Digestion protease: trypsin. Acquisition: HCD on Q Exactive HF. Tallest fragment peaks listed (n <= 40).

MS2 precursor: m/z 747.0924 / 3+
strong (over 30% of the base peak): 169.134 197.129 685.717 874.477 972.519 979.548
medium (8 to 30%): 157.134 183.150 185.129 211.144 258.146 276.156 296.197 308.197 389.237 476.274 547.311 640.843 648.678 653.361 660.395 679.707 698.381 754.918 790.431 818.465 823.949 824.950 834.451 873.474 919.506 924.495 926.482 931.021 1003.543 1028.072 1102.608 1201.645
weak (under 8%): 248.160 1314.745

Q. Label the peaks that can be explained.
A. 276.156: y(2) +EK | 389.237: y(3) +L | 476.274: y(4) +S | 547.311: y(5) +A | 660.395: y(6) +L | 818.465: y(8) +SA | 919.506: y(9) +T | 823.949: y(15)(2+) | 874.477: y(16)(2+) +T | 931.021: y(17)(2+) +L | 979.548: y(18)(2+) +P | 1028.072: y(19)(2+) +P | 685.717: y(19)(3+) | 185.129: b(2) +IA | 754.918: b(14)(2+) | 790.431: b(15)(2+) +A | 258.146: y(2)-H2O | 157.134: a(2) | 183.150: int(PL-CO) | 211.144: int(PL) | 308.197: int(PPL)

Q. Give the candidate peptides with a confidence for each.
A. IAPPLTISREELTSALASLEK
Confidence in the match: confident